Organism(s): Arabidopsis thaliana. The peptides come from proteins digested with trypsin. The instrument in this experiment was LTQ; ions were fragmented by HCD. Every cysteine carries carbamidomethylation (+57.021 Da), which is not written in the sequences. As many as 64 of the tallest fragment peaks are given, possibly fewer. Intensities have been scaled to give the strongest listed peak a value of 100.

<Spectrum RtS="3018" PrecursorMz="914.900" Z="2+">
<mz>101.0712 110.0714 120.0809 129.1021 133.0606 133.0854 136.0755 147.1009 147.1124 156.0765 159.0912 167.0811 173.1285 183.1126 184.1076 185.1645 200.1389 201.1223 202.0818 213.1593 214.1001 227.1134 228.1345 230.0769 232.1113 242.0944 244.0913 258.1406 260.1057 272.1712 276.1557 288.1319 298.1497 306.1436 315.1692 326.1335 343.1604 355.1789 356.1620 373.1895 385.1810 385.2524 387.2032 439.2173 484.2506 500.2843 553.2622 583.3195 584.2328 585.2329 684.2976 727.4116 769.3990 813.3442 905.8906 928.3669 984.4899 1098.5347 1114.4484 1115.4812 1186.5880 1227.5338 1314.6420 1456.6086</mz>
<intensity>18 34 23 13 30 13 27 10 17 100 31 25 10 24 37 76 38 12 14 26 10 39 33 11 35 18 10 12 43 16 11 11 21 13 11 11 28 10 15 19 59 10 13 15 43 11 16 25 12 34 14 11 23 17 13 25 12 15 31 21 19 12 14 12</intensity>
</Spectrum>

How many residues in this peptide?
The peptide is 14 residues long.

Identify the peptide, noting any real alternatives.
1. QMINDLWDEMNYEK (confidence 99%)

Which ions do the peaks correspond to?
101.07 a1+; 129.10 y1-H2O+; 136.08 imm Y; 147.11 y1+; 159.09 imm W; 232.11 a2+; 242.09 b2-H2O+; 258.14 y2-H2O+; 260.11 b2+; 276.16 y2+; 343.16 internal IND; 355.18 b3-H2O+; 356.16 b3-NH3+; 373.19 b3+; 439.22 y3+; 553.26 y4+; 585.23 b5-NH3+; 684.30 y5+; 813.34 y6+; 905.89 precursor-H2O++; 928.37 y7+; 1114.45 y8+; 1227.53 y9+; 1456.61 y11+

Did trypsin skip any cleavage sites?
Count: 0.

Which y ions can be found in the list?
y1, y2, y3, y4, y5, y6, y7, y8, y9 and y11.